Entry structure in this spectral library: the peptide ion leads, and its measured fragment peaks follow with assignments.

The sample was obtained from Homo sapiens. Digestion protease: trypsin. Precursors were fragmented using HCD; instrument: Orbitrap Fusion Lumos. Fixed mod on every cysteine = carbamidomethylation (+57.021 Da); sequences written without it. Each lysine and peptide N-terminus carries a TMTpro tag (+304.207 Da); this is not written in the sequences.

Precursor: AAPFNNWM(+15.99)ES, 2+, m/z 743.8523
159.092   62 "imm W"
178.403   6
178.410   32
217.082   9 "y2-H2O"
229.093   5 "int(NN)"
249.090   8 "int(M(+15.99)E-CO)"
253.097   12
259.075   8 "int(M(+15.99)E-H2O)"
277.085   18 "int(M(+15.99)E)"
318.130   7 "y3-CH4SO"
334.122   7 "int(WM(+15.99))"
346.107   7
348.257   6 "a1"
359.171   9 "int(PFN)"
364.117   6 "y3-H2O"
376.252   35 "b1"
382.128   14 "y3"
419.294   6 "a2"
447.289   100 "b2"
451.738   5
456.188   5
460.252   14
473.215   6 "int(PFNN)"
488.763   4
521.774   14
522.268   14
530.781   18
544.778   8
553.291   12
572.299   14
586.296   6
618.296   5
663.415   8 "a4"
691.410   35 "b4"
805.453   33 "b5"
891.501   9 "a6"
902.470   8 "b6-NH3"
919.495   81 "b6"
1077.579   9 "a7"
1105.574   7 "b7"
Reliability: 99%